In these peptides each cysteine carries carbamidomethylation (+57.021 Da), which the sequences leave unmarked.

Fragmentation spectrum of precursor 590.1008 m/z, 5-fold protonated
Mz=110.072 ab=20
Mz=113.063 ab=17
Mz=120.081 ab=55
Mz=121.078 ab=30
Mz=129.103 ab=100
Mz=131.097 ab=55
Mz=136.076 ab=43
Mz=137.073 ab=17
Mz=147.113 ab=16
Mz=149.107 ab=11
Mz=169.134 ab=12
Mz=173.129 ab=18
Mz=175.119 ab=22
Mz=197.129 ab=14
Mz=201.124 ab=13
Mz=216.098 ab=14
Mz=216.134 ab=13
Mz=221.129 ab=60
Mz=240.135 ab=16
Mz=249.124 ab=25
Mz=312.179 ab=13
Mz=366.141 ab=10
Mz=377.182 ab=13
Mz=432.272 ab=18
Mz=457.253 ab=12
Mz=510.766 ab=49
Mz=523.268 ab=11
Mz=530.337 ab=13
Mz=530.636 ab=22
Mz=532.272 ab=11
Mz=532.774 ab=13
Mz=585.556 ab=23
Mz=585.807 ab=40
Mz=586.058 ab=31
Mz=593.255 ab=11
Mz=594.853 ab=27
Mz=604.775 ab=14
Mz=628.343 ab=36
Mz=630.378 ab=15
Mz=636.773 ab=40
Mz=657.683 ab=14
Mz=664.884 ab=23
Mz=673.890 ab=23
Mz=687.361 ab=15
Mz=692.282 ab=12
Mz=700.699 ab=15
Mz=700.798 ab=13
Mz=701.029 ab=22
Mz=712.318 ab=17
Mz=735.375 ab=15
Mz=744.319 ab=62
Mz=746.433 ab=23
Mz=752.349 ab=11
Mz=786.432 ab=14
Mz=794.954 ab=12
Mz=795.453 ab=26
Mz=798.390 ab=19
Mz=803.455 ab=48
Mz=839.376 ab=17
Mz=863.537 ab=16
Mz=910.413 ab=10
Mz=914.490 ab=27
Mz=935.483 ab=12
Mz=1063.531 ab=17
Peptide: KKPPAIDLPVEASISQSM(ox)QASSSHEHR
ID confidence: high
Competing matches: none
PTMs: oxidation on M18; Monoisotopic mass: 2945.4665 Da; Explained intensity: 33%; Bond coverage: 15 of 26; Protein match: Serine/threonine-protein kinase 1 (SIK1, O24527); Location: 644-670; Organism: Arabidopsis thaliana
Annotated peaks:
Mz=110.072 ab=20 annotation=imm(H)
Mz=113.063 ab=17 annotation=unknown
Mz=120.081 ab=55 annotation=unknown
Mz=121.078 ab=30 annotation=unknown
Mz=129.103 ab=100 annotation=b2^2
Mz=131.097 ab=55 annotation=unknown
Mz=136.076 ab=43 annotation=unknown
Mz=137.073 ab=17 annotation=unknown
Mz=147.113 ab=16 annotation=unknown
Mz=149.107 ab=11 annotation=unknown
Mz=169.134 ab=12 annotation=unknown
Mz=173.129 ab=18 annotation=unknown
Mz=175.119 ab=22 annotation=y1
Mz=197.129 ab=14 annotation=unknown
Mz=201.124 ab=13 annotation=unknown
Mz=216.098 ab=14 annotation=unknown
Mz=216.134 ab=13 annotation=unknown
Mz=221.129 ab=60 annotation=unknown
Mz=240.135 ab=16 annotation=unknown
Mz=249.124 ab=25 annotation=unknown
Mz=312.179 ab=13 annotation=y2
Mz=366.141 ab=10 annotation=unknown
Mz=377.182 ab=13 annotation=unknown
Mz=432.272 ab=18 annotation=b8^2
Mz=457.253 ab=12 annotation=unknown
Mz=510.766 ab=49 annotation=unknown
Mz=523.268 ab=11 annotation=unknown
Mz=530.337 ab=13 annotation=b10^2
Mz=530.636 ab=22 annotation=unknown
Mz=532.272 ab=11 annotation=unknown
Mz=532.774 ab=13 annotation=unknown
Mz=585.556 ab=23 annotation=unknown
Mz=585.807 ab=40 annotation=unknown
Mz=586.058 ab=31 annotation=unknown
Mz=593.255 ab=11 annotation=y10^2
Mz=594.853 ab=27 annotation=b11^2
Mz=604.775 ab=14 annotation=y11-CH4SO^2
Mz=628.343 ab=36 annotation=unknown
Mz=630.378 ab=15 annotation=b12^2
Mz=636.773 ab=40 annotation=y11^2
Mz=657.683 ab=14 annotation=unknown
Mz=664.884 ab=23 annotation=b13-H2O^2
Mz=673.890 ab=23 annotation=b13^2
Mz=687.361 ab=15 annotation=unknown
Mz=692.282 ab=12 annotation=unknown
Mz=700.699 ab=15 annotation=unknown
Mz=700.798 ab=13 annotation=y12^2
Mz=701.029 ab=22 annotation=unknown
Mz=712.318 ab=17 annotation=y13-CH4SO^2
Mz=735.375 ab=15 annotation=unknown
Mz=744.319 ab=62 annotation=y13^2
Mz=746.433 ab=23 annotation=unknown
Mz=752.349 ab=11 annotation=y6
Mz=786.432 ab=14 annotation=unknown
Mz=794.954 ab=12 annotation=unknown
Mz=795.453 ab=26 annotation=unknown
Mz=798.390 ab=19 annotation=unknown
Mz=803.455 ab=48 annotation=unknown
Mz=839.376 ab=17 annotation=y7
Mz=863.537 ab=16 annotation=b8
Mz=910.413 ab=10 annotation=y8
Mz=914.490 ab=27 annotation=unknown
Mz=935.483 ab=12 annotation=unknown
Mz=1063.531 ab=17 annotation=unknown

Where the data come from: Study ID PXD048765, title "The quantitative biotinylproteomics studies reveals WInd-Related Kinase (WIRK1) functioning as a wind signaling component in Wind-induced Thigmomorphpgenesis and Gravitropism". This sample is of Arabidopsis thaliana origin. Experimental condition: material: aerial parts; treatment: wind 4 m/s for 5 min; genotype: MKK2-TurboID transgenic. Acquisition instrument: Orbitrap Fusion Lumos.